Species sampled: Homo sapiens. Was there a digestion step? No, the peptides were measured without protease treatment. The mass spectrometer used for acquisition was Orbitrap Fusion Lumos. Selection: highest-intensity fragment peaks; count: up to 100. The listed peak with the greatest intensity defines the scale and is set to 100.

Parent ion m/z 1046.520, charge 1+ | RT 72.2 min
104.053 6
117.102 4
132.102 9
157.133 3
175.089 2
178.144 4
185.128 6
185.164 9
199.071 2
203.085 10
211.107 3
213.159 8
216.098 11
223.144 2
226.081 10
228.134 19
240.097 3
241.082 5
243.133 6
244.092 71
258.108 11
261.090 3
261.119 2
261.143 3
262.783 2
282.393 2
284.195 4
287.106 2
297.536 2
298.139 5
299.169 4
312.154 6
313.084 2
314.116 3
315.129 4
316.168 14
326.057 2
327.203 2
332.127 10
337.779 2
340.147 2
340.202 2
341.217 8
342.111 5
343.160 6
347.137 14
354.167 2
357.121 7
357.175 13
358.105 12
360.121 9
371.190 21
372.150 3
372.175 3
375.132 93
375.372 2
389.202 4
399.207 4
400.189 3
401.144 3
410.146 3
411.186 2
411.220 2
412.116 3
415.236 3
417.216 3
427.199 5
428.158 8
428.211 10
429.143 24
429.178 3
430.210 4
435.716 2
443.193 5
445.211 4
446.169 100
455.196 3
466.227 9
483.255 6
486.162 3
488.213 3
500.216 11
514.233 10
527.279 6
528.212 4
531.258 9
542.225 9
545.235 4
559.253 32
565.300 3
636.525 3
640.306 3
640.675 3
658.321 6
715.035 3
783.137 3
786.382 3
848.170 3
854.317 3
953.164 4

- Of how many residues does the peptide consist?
  The peptide has 9 residues.

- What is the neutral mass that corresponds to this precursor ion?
  1045.513 Da, i.e. (m/z − 1.00728) × 1.

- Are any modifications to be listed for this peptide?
  The answer is no.

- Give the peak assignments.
  132.10 y1 +L
261.14 y2 +E
389.20 y3 +Q
244.09 b2 +NE
375.13 b3 +M
446.17 b4 +A
559.25 b5 +L
658.32 b6 +V
786.38 b7 +Q
243.13 y2-H2O
371.19 y3-H2O
428.16 b4-H2O
429.14 b4-NH3
542.23 b5-NH3
640.31 b6-H2O
216.10 a2
347.14 a3
531.26 a5
157.13 int(AL-CO)
175.09 int(MA-CO)
185.13 int(AL)
185.16 int(LV-CO)
203.09 int(MA)
213.16 int(LV)
228.13 int(VQ)
240.10 int(QE-H2O)
258.11 int(QE)
261.09 int(EM)
284.20 int(ALV)
314.12 int(EMA-H2O)
316.17 int(MAL)
332.13 int(EMA)
341.22 int(LVQ)
357.18 int(VQE)
415.24 int(MALV)
445.21 int(EMAL)
104.05 immonium M

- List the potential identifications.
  {"NEMALVQEL": "99%"}

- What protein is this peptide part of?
  Antizyme inhibitor 1 (AZIN1, O14977), residues 93 to 101.